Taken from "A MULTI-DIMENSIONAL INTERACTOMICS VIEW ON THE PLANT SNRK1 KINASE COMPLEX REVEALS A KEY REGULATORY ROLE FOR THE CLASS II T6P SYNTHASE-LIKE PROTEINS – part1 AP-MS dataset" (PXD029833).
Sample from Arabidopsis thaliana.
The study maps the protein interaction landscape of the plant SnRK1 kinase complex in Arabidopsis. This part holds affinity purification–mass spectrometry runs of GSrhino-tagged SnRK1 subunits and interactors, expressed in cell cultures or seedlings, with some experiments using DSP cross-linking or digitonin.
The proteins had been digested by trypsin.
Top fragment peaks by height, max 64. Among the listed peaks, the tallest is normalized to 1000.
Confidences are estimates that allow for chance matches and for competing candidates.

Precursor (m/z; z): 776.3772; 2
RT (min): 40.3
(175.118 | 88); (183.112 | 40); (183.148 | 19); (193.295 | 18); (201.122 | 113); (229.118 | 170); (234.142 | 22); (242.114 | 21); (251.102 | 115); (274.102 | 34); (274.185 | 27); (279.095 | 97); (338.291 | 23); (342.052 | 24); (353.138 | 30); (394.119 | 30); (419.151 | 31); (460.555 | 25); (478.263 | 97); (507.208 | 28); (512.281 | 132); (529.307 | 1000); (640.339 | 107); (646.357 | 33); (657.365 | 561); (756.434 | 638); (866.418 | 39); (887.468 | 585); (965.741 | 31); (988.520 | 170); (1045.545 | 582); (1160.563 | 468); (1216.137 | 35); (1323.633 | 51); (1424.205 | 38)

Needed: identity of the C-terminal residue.
Arginine, i.e. R.

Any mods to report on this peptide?
Nope.

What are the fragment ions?
175.118	y1
201.122	a2
229.118	b2
242.114	internal PGS
251.102	internal DY-CO
274.102	internal DGT
279.095	internal DY
507.208	b4
512.281	y5-NH3
529.307	y5
640.339	y6-NH3
657.365	y6
756.434	y7
887.468	y8
988.520	y9
1045.545	y10
1160.563	y11
1323.633	y12

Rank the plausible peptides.
* LDYDGTMVQPGSIR: very high, 99%

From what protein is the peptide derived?
Alpha,alpha-trehalose-phosphate synthase [UDP-forming] 5 (TPS5, O23617), residues 596 to 609.